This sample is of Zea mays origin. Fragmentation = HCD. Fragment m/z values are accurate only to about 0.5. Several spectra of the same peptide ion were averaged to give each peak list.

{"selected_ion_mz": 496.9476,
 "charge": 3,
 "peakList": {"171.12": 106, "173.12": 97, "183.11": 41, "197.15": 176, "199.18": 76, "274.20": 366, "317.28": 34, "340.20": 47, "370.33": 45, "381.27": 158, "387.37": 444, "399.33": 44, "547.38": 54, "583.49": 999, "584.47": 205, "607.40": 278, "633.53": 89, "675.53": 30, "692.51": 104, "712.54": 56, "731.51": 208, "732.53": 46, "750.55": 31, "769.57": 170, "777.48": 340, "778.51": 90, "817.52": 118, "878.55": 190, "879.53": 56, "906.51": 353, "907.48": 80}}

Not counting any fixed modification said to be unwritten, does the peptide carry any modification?
None to report.

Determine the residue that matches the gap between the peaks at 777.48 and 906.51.
The step is 129.03; glutamate (E) has residue mass 129.04 and matches it.

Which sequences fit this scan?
{"SHRPELGEPVVLR": "99%"}

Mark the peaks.
197.15 -> a2 | 370.33 -> y3-NH3 | 381.27 -> b3 | 387.37 -> y3 | 583.49 -> y5 | 584.47 -> y5 M+1 | 607.40 -> b5 | 692.51 -> y12-H2O++ or a6 | 712.54 -> y6 | 769.57 -> y7 | 777.48 -> b7 | 778.51 -> b7 M+1 | 878.55 -> a8 | 906.51 -> b8 | 907.48 -> b8 M+1

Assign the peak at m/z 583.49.
The peak at m/z 583.49 belongs to y5, i.e. the last 5 residues (PVVLR), charge 1+.

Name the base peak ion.
The m/z 583.49 peak is y5, meaning the last 5 residues (PVVLR), charge 1+.

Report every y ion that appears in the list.
y3, y5, y6 and y7.

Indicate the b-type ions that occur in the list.
b3, b5, b7 and b8.